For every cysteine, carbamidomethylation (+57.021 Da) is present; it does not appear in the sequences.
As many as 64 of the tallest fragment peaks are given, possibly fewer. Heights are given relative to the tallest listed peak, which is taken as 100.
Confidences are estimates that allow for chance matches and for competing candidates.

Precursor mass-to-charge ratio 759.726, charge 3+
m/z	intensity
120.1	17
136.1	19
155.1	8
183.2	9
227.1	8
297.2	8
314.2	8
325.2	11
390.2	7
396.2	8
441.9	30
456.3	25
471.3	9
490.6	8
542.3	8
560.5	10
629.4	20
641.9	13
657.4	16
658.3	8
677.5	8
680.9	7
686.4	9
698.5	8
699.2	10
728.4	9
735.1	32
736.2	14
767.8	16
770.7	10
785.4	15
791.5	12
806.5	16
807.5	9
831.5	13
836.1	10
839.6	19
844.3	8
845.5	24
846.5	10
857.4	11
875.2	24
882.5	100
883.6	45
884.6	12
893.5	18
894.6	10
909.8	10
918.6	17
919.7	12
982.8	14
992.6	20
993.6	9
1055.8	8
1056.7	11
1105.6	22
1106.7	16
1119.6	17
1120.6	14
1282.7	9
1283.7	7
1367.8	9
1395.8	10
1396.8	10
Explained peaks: y5 at 471.3, y6 at 542.3, y7 at 629.4, y8 at 728.4, y9 at 785.4, y10 at 882.5, y10^2 at 441.9, b4 at 456.3, b8 at 806.5, b9 at 893.5, b11 at 1119.6, b11^2 at 560.5, b12 at 1282.7, b12^2 at 641.9, b13 at 1395.8, b13^2 at 698.5, y4-H2O at 396.2, imm(Y) at 136.1, b8 M+1 at 807.5, y10 M+1 at 883.6, b9 M+1 at 894.6, b11 M+1 at 1120.6, b12 M+1 at 1283.7, b13 M+1 at 1396.8
ID: RPSDPPGVSPEYLPGVSAGAAPR
Confidence: 0.99
Calculated monoisotopic mass: 2276.1549 Da
Cleavages seen: 11 of 22

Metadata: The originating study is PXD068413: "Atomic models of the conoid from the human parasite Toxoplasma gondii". The origin of the sample is Toxoplasma gondii. Proteolysis: trypsin. The instrument in this experiment was Orbitrap Eclipse. Fragment masses are of low resolution, good to about 0.5 m/z.